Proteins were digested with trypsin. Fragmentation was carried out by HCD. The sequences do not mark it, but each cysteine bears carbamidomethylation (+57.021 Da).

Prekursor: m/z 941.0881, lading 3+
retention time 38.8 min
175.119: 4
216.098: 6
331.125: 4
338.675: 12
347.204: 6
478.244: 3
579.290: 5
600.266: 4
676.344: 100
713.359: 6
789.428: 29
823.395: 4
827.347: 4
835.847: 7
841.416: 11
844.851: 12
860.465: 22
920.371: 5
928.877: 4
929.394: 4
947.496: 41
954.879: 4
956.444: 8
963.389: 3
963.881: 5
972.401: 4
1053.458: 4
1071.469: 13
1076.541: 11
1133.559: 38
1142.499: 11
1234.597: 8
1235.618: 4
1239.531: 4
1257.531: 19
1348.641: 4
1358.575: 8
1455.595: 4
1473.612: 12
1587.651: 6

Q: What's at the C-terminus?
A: Residue: arginine (R).

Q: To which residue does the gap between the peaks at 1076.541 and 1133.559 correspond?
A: The gap comes to 57.018. The residue that fits is glycine (G), residue mass 57.021.

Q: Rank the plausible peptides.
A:
#1 ENAERLQDDADTDNTGESALPTMTAR | confident

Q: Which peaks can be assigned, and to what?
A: y(1) = 175.119 | a(2) = 216.098 | internal TDN = 331.125 | y(6)++ = 338.675 | y(3) = 347.204 | y(4) = 478.244 | y(5) = 579.290 | b(5) = 600.266 | y(6) = 676.344 | b(6) = 713.359 | y(7) = 789.428 | b(15)-H2O++ = 835.847 | b(7) = 841.416 | b(15)++ = 844.851 | y(8) = 860.465 | b(17)-H2O++ = 928.877 | y(9) = 947.496 | b(8) = 956.444 | b(18)-H2O++ = 972.401 | b(9)-H2O = 1053.458 | b(9) = 1071.469 | y(10) = 1076.541 | y(11) = 1133.559 | b(10) = 1142.499 | y(12) = 1234.597 | b(11)-H2O = 1239.531 | b(11) = 1257.531 | y(13) = 1348.641 | b(12) = 1358.575 | b(13)-H2O = 1455.595 | b(13) = 1473.612 | b(14) = 1587.651

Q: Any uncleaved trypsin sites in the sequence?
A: Missed sites: 1, after R5.

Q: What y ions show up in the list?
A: y1, y3, y4, y5, y6, y7, y8, y9, y10, y11, y12 and y13.

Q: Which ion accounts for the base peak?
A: Ion: y(6). m/z: 676.344. Corresponds to the last 6 residues (PTMTAR), charge 1+.